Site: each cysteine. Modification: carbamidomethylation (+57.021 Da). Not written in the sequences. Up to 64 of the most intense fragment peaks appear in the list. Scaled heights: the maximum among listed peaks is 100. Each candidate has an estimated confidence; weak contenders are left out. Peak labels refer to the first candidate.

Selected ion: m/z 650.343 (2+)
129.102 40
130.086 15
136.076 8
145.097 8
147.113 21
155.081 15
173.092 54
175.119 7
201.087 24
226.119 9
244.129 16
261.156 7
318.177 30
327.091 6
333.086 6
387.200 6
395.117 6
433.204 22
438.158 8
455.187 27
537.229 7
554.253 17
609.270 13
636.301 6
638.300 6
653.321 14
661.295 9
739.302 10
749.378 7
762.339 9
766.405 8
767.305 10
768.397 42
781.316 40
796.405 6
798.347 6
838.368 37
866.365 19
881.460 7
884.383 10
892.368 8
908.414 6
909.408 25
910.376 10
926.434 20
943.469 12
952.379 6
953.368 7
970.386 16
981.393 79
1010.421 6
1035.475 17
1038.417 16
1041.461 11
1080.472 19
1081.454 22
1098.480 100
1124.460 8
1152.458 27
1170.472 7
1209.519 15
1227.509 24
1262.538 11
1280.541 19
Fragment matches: y1 at 147.11, y3 at 318.18, y7 at 796.41, y8 at 943.47, b2 at 173.09, b3 at 244.13, y1-H2O at 129.10, y1-NH3 at 130.09, b2-H2O at 155.08, b3-H2O at 226.12, a2 at 145.10
Peptide call: TAALFNHNINGK, probability 0.98
PTMs: none
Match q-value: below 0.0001
Protein: Cytosol aminopeptidase (g.22067, A0A1B6F8M8)
Protein positions: 75-86
Measured neutral mass: 1298.671 Da
Order taken from the database: T1-A2, N6-I9, N10-G11

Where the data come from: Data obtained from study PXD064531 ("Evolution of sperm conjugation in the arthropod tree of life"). Sample conditions: organism: Cuerna striata; material: spermatostyles (pooled from several males); extract: SDS-PAGE gel slice, in-gel tryptic digest; fraction: gel slice 4. enzyme=trypsin. Recorded on Orbitrap Fusion Lumos.